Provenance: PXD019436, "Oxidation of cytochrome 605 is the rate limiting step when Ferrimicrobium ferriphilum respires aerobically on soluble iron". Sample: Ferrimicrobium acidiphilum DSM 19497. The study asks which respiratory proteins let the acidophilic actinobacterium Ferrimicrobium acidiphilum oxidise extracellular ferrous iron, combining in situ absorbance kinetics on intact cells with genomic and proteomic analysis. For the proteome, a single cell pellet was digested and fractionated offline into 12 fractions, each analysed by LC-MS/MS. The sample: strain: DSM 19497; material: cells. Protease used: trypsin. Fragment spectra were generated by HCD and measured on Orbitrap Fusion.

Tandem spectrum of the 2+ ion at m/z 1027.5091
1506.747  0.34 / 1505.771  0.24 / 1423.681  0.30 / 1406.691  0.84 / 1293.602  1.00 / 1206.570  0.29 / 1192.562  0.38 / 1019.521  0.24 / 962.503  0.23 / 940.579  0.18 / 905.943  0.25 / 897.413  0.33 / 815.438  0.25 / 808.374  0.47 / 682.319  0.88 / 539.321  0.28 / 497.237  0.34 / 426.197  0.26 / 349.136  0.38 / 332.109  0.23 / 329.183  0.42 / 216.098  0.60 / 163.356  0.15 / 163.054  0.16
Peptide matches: {"SGVASFVLSDEKAC[+57.0215]LDEVK": "90%"}
Formula: C88H144N22O32S; Precursor mass error: -0.1 ppm; Neutral mass: 2053.004 Da
Ion assignments: 962.503 = y8+, 1206.570 = y10+ +DE, 1293.602 = y11+ +S, 1406.691 = y12+ +L, 1505.771 = y13+ +V, 905.943 = y16++ +ASF, 329.183 = EKA internal, 332.109 = SDE internal